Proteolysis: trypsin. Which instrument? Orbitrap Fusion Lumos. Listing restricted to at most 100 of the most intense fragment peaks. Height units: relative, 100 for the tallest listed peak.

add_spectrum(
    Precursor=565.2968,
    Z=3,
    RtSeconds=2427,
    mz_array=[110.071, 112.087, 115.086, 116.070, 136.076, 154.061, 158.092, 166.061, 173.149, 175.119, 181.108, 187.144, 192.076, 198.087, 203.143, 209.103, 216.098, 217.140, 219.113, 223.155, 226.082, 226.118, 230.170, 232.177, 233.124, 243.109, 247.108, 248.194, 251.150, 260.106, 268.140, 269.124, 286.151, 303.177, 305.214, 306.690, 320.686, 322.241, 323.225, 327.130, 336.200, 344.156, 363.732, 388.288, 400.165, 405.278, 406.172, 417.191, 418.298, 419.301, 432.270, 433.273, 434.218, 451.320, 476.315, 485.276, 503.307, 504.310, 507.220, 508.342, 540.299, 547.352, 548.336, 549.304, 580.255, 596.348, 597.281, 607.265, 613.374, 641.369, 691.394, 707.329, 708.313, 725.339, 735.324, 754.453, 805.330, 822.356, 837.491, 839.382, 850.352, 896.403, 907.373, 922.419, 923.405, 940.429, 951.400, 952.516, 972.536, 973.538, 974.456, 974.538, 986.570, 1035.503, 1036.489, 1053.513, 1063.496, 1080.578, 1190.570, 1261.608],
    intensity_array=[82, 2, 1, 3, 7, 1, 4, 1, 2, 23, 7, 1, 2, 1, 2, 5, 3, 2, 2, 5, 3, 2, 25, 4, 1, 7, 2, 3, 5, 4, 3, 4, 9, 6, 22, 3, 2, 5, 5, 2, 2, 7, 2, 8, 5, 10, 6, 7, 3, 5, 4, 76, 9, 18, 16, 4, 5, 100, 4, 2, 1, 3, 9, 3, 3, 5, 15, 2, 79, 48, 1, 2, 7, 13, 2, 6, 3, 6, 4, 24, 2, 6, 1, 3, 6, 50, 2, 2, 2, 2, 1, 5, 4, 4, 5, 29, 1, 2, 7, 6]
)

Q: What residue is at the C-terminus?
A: The residue is arginine (R).

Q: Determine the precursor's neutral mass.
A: Neutral mass = 3 × (m/z − 1.00728) = 1692.869 Da.

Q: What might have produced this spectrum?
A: {"[TMTpro]-QAHLTNQYMQR": "99%"}

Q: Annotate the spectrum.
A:
504.310 b2
110.071 immonium H
613.374 a3
433.273 b1
940.429 y7
641.369 b3
1053.513 y8
839.382 y6
175.119 y1
305.214 intact tag
476.315 a2
597.281 y4
725.339 y5
405.278 a1
434.218 y3
286.151 y2-NH3
243.109 int. NQ
344.156 int. TNQ
417.191 y3-NH3
1190.570 y9
708.313 y5-NH3
136.076 immonium Y
181.108 int. AH-CO
822.356 y6-NH3
923.405 y7-NH3
754.453 b4
406.172 int. NQY
303.177 y2
1261.608 y10
251.150 int. HL
209.103 int. AH
223.155 int. HL-CO
1036.489 y8-NH3
158.092 y1-NH3
260.106 int. MQ
507.220 int. TNQY
485.276 b6(2+)
837.491 b5-H2O
1035.503 y8-H2O
922.419 y7-H2O
216.098 int. TN
580.255 y4-NH3
549.304 b7(2+)
1080.578 b7-NH3
112.087 immonium R-NH3
952.516 b6-NH3
198.087 int. TN-H2O
540.299 b7-H2O(2+)

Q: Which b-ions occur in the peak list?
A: b1, b2, b3, b4, b6 and b7.

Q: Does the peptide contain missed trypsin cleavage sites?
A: Zero missed sites.